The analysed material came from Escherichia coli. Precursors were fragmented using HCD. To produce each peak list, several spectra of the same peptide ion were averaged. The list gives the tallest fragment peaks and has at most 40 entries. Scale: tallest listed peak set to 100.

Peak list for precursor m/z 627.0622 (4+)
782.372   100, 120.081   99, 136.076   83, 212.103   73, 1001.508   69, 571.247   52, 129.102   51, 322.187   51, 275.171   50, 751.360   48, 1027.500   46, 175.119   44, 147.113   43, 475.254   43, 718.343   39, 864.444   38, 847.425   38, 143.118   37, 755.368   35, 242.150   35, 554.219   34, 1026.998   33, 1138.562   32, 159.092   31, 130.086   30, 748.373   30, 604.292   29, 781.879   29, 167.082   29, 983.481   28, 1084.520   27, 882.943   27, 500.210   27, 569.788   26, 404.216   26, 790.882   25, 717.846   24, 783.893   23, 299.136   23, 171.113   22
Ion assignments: 147.113 y1, 275.171 y3, 404.216 y4, 475.254 y5, 604.292 y6, 751.360 y7, 864.444 y8, 1001.508 y9, 1138.562 y10, 569.788 y10^2+, 790.882 y13^2+, 847.425 y14^2+, 882.943 y15^2+, 983.481 y17^2+, 1026.998 y18^2+, 755.368 y20^3+, 242.150 b3, 129.102 y1-H2O, 130.086 y1-NH3, 717.846 y12-H2O^2+, 718.343 y12-NH3^2+, 781.879 y13-H2O^2+, 782.372 y13-NH3^2+, 143.118 internal GL-CO, 171.113 internal GL, 212.103 internal PN, 299.136 internal PNS, 500.210 internal PNSSN, 571.247 internal PNSSNA, 120.081 immonium F, 159.092 immonium W, 1027.500 y18^2+ isotope
Best match: AGLPNSSNALQQWHHLFEAEGAK (near certain)
Mods: none | Elemental formula: C111H165N33O34 | Calculated mass: 2504.2197 Da | Explained intensity: 80% | Backbone bonds with an ion: 15 of 22 | Order taken from the database: A1-L3, P4-N5, S7-N8, Q11-W13, G21-A22